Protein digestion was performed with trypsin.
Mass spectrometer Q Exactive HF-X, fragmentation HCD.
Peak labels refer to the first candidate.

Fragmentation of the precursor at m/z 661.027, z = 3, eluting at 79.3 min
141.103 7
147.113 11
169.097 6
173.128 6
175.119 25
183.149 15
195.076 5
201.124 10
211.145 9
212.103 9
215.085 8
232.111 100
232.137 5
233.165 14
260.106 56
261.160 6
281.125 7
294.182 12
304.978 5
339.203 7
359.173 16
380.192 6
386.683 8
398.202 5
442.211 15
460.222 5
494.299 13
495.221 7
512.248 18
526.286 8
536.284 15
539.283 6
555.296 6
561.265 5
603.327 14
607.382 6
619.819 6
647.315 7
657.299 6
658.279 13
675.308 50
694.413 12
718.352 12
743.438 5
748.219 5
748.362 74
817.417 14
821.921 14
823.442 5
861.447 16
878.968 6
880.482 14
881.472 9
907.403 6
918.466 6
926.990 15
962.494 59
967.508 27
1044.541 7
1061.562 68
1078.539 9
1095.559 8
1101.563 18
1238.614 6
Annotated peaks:
* 175.119 = y1
* 603.327 = y4
* 718.352 = y5
* 817.417 = y6
* 1044.541 = y8
* 1101.563 = y9
* 1238.614 = y10
* 619.819 = y10 2+
* 821.921 = y14 2+
* 926.990 = y16 2+
* 743.438 = b7
* 526.286 = b10 2+
* 918.466 = y16-NH3 2+
What it could be:
1. KPLSLGFHGNIVDLWER | near certain, 99%
Modified residues: none
Monoisotopic mass: 1980.0581 Da
Intensity explained: 15%
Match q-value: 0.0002